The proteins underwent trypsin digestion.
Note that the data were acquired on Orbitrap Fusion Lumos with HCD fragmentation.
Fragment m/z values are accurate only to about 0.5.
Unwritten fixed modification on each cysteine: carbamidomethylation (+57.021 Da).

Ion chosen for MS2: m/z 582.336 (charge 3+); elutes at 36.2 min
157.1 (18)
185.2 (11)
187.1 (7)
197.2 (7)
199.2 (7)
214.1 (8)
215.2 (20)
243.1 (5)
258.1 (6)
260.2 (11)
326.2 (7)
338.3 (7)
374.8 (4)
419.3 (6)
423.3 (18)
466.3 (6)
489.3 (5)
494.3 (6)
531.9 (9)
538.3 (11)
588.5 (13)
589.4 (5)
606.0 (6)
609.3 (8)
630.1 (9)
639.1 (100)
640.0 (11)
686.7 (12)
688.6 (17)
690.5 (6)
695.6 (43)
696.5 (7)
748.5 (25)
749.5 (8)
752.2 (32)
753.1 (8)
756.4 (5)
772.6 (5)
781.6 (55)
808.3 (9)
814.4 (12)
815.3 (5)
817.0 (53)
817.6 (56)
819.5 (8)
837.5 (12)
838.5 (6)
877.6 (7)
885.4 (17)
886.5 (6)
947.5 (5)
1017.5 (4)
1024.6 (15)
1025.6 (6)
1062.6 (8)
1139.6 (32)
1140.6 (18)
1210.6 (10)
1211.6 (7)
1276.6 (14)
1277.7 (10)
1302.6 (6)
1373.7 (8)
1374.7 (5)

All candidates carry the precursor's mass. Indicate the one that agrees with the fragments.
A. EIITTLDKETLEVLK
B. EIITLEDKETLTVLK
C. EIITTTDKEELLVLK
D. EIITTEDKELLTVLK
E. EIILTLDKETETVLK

Candidate E, EIILTLDKETETVLK.

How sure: confident, 99%
Peak assignments: 260.2 = y(2) | 690.5 = y(6) | 819.5 = y(7) | 947.5 = y(8) | 1062.6 = y(9) | 531.9 = y(9)^2+ | 588.5 = y(10)^2+ | 1276.6 = y(11) | 639.1 = y(11)^2+ | 695.6 = y(12)^2+ | 752.2 = y(13)^2+ | 808.3 = y(14)^2+ | 243.1 = b(2) | 630.1 = y(11)-H2O^2+ | 686.7 = y(12)-H2O^2+ | 338.3 = b(3)-H2O | 215.2 = a(2) | 1277.7 = y(11) iso1